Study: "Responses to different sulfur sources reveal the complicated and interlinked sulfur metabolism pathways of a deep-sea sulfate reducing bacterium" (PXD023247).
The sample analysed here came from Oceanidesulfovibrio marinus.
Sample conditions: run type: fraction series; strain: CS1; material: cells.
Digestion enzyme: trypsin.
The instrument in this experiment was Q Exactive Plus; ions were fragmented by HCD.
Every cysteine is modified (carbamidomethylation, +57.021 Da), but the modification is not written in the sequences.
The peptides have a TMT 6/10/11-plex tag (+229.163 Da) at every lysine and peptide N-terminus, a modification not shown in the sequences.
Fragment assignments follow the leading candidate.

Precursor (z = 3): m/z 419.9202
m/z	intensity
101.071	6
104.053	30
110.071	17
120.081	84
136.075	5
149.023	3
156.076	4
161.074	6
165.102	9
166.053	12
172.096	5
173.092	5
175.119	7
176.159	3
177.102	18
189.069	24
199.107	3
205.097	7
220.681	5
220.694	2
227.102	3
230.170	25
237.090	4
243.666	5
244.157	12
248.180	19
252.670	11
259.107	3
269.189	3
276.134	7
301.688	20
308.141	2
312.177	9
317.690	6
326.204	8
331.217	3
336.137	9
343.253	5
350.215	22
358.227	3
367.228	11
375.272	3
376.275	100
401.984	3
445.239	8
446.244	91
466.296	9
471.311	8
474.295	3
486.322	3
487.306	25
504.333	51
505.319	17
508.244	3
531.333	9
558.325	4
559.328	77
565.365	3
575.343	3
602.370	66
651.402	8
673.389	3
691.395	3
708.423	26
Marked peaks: y1 at 376.275, y2 at 505.319, y3 at 602.370, y3 2+ at 301.688, y4 2+ at 350.215, b1 at 331.217, b2 at 446.244, b3 at 559.328, y2-H2O at 487.306, y2-H2O 2+ at 244.157, a3 at 531.333, int PE-CO at 199.107, int PE at 227.102, whole tag at 230.170
Possible sequences:
#1 TDLPPEK (secure)
PTMs: only the fixed ones
Theoretical neutral mass: 1256.7382 Da
Mass error: +0.5 ppm
Share of listed intensity explained: 49%
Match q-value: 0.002
Measured neutral mass: 1256.739 Da